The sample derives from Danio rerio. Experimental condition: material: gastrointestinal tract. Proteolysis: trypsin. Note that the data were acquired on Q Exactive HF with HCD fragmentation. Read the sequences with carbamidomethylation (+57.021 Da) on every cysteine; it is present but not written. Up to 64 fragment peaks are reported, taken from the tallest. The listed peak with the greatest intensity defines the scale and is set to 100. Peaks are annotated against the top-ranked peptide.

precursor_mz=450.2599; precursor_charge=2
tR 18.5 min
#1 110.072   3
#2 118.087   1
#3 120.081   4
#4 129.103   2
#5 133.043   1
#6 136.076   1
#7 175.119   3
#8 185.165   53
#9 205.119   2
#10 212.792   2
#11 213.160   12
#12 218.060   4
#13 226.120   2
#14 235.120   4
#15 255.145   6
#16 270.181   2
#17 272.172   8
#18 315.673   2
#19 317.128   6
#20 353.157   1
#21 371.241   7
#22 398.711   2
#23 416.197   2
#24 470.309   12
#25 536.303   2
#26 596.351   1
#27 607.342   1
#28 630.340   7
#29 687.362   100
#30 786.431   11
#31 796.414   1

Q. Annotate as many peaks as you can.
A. C(cam) immonium (133.043), y(1) (175.119), a(2) (185.165), b(2) (213.160), int. GC (218.060), y(2)-17 (255.145), b(3) (270.181), y(2) (272.172), y(5)(2+) (315.673), int. VGC (317.128), y(3) (371.241), int. VGCV (416.197), y(4) (470.309), y(5) (630.340), y(6) (687.362), y(7) (786.431)

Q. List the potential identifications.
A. LVGCVVPR - firm

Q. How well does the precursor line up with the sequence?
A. The error is -0.7 ppm relative to the theoretical m/z of 450.2602.